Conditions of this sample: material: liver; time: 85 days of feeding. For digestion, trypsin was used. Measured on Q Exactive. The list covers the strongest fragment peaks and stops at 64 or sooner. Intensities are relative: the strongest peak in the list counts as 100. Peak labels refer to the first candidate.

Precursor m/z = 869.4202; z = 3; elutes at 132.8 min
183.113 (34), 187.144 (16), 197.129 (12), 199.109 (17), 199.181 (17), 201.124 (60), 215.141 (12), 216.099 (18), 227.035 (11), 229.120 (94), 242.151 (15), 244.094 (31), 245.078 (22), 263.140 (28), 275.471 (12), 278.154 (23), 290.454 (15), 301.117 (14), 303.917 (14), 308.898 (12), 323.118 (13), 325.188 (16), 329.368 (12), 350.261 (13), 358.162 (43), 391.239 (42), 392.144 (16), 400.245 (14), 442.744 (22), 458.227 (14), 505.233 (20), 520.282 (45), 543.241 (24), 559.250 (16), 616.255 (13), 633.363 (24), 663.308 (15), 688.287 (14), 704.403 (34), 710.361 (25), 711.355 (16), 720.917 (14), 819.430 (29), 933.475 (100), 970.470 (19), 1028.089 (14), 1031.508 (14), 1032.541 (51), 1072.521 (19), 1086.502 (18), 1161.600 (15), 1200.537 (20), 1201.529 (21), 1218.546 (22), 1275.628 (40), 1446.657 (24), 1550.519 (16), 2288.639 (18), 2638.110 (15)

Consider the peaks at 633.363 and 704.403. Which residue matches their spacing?
The two peaks differ by 71.040; this matches alanine (A), residue mass 71.037.

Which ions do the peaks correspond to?
m/z 278.154: y_2
m/z 391.239: y_3
m/z 520.282: y_4
m/z 633.363: y_5
m/z 704.403: y_6
m/z 819.430: y_7
m/z 933.475: y_8
m/z 1032.541: y_9
m/z 1275.628: y_11
m/z 229.120: b_2
m/z 358.162: b_3
m/z 505.233: b_4
m/z 970.470: b_8
m/z 559.250: b_9(2+)
m/z 1218.546: b_10
m/z 1446.657: b_12
m/z 1200.537: b_10-H2O
m/z 1201.529: b_10-NH3
m/z 201.124: a_2
m/z 187.144: IT-CO internal
m/z 197.129: IT-H2O internal
m/z 215.141: IT internal
m/z 216.099: DQ-CO internal
m/z 244.094: DQ internal
m/z 245.078: DE internal
m/z 301.117: NDA internal
m/z 392.144: DEF internal
m/z 458.227: TLDQ internal

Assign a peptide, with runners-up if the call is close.
1. LDEFITHNM[Oxidation]TLDQVNDAIELMK (high)

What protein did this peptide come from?
Enoyl reductase (ER) domain-containing protein (A0A8P4G658), residues 375 to 396; number of other genes with the same peptide: 1.